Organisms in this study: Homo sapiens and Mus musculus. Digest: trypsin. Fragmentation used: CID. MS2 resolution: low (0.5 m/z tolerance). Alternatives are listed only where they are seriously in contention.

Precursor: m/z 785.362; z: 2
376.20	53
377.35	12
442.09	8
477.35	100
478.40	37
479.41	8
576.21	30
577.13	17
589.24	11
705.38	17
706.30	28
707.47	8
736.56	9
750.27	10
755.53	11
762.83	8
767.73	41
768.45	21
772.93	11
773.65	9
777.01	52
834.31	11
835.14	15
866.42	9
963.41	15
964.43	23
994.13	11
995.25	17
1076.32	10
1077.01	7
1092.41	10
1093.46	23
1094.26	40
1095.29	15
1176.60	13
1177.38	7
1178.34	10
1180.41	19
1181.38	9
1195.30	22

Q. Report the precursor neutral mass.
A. 1568.709 Da, the result of (m/z minus 1.00728) times 2.

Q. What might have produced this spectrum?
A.
#1 C(+57.02)TESEEEEVTK(+229.16) | 99%

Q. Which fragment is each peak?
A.
m/z 376.20: y1
m/z 477.35: y2
m/z 576.21: y3
m/z 705.38: y4
m/z 834.31: y5
m/z 963.41: y6
m/z 1092.41: y7
m/z 994.13: b8
m/z 1093.46: b9
m/z 589.24: b5-H2O
m/z 377.35: y1 13C
m/z 478.40: y2 13C